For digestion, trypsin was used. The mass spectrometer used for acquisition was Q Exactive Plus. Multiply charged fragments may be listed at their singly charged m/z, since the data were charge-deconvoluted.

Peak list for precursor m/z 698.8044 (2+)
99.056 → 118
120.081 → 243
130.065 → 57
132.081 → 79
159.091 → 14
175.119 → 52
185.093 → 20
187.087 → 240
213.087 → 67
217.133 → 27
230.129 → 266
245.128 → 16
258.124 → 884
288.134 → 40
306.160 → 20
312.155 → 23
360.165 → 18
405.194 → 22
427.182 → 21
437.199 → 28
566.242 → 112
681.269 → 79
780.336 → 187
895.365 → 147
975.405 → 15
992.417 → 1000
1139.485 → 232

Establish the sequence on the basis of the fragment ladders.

The precursor ion at m/z 698.8044 carries charge 2+, so its neutral mass is 1395.594 Da.

For the y series, read from the C-terminus and start from water plus a proton (19.018):
y1 175.119: +156.101 = R
y2 306.160: +131.041 = M
y3 437.199: +131.039 = M
y4 566.242: +129.043 = E
y5 681.269: +115.027 = D
y6 780.336: +99.067 = V
y7 895.365: +115.029 = D
y8 992.417: +97.052 = P
y9 1139.485: +147.068 = F
Subtract the last y ion from the whole peptide (MH+): 257.12 = a gap that may be A + W, or E + Q (this step gives no order)

b series, N-terminal end first, starting from the mass of a proton (1.007):
b2 258.124: +257.117 = a gap that may be A + W, or E + Q (this step gives no order)
b3 405.194: +147.070 = F

From these steps alone: <257.117>FPDVDEMMR.

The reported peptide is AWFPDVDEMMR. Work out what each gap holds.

257.117: AW, 257.116 by calculation
The whole peptide comes to 1395.595 Da, against 1395.594 measured.

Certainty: almost certain, 99%
Identified fragments:
F immonium 120.081
W immonium 159.091
y1 175.119
PD-CO internal 185.093
PD internal 213.087
FP-CO internal 217.133
a2 230.129
FP internal 245.128
b2 258.124
y2 306.160
PDV internal 312.155
b3 405.194
PDVD internal 427.182
y3 437.199
y4 566.242
y5 681.269
y6 780.336
y7 895.365
y8 992.417
y9 1139.485